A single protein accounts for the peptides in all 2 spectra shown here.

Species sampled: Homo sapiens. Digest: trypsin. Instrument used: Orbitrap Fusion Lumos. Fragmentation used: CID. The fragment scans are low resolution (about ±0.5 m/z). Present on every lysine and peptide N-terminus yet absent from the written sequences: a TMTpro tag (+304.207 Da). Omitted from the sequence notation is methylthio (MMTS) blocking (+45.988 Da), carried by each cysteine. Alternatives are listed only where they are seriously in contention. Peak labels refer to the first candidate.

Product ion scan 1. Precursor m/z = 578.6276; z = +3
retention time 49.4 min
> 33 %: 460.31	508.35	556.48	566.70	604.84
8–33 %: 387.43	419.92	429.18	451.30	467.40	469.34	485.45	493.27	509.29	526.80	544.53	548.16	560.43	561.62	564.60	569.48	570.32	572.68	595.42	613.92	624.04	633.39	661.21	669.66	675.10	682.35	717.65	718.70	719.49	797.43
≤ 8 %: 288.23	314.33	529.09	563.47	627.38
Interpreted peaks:
m/z 419.92: b5^2+
m/z 451.30: y1
m/z 460.31: b6-18^2+
m/z 469.34: b6^2+
m/z 508.35: y2
m/z 509.29: y2 isotope
m/z 526.80: b7^2+
m/z 570.32: b8^2+
m/z 572.68: precursor-18^3+
m/z 595.42: y3
m/z 604.84: b9-18^2+
m/z 613.92: b9^2+
m/z 633.39: b10-18^2+
m/z 682.35: y4
m/z 797.43: y5
Candidate: CPAESVDSSGK 99%

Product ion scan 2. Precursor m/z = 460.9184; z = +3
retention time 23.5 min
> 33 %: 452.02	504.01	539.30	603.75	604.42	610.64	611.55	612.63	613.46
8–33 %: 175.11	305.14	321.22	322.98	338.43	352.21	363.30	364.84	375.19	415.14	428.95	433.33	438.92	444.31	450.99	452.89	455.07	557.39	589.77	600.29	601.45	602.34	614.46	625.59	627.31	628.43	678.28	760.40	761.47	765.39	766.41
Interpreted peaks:
m/z 175.11: y1
m/z 352.21: b3^2+
m/z 375.19: y3
m/z 433.33: a1
m/z 455.07: precursor-18^3+
m/z 504.01: b6^2+
m/z 539.30: b7^2+
m/z 557.39: b2-17
m/z 603.75: b8^2+
m/z 678.28: y6
Candidate: RLESSEAER 99%

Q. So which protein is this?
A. Ankycorbin (RAI14, Q9P0K7).

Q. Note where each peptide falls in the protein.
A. CPAESVDSSGK (110-120), RLESSEAER (444-452).

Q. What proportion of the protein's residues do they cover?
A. 2% (20 of 980 residues).